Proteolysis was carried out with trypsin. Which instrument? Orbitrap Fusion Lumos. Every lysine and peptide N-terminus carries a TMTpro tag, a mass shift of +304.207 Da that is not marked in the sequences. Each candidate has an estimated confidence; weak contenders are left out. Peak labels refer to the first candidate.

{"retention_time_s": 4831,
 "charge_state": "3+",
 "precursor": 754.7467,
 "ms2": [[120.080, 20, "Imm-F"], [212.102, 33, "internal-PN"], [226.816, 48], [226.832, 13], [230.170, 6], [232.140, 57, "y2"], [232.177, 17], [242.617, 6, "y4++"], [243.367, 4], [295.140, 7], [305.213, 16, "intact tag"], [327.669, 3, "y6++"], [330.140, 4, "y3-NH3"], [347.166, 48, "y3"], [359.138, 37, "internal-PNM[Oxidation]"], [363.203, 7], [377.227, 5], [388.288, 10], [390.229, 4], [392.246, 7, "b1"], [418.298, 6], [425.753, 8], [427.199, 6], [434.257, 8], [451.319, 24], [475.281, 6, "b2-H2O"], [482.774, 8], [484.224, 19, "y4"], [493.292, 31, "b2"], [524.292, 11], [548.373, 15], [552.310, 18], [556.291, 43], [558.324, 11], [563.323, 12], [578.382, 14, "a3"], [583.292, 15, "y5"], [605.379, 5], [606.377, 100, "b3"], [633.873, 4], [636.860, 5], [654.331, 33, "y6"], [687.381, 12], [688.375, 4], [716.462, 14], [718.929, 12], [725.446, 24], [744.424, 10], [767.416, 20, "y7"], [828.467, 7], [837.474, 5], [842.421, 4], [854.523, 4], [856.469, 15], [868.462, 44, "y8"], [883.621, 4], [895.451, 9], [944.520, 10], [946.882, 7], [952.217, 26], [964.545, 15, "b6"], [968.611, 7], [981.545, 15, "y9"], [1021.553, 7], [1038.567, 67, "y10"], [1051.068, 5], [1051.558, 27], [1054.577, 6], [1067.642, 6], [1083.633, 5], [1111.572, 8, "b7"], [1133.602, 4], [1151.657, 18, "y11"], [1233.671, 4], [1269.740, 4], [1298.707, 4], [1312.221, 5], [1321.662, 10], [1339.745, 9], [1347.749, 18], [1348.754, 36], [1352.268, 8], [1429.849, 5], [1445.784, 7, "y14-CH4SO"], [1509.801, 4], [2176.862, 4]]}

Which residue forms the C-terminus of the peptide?
Arginine (R)

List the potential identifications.
STIFPNM[Oxidation]IGLTIAVHN[Deamidated]GR
Match confidence: 99%

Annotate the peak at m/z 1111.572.
The ion b7 gives the peak at m/z 1111.572; it corresponds to the first 7 residues (STIFPNM), charge 1+.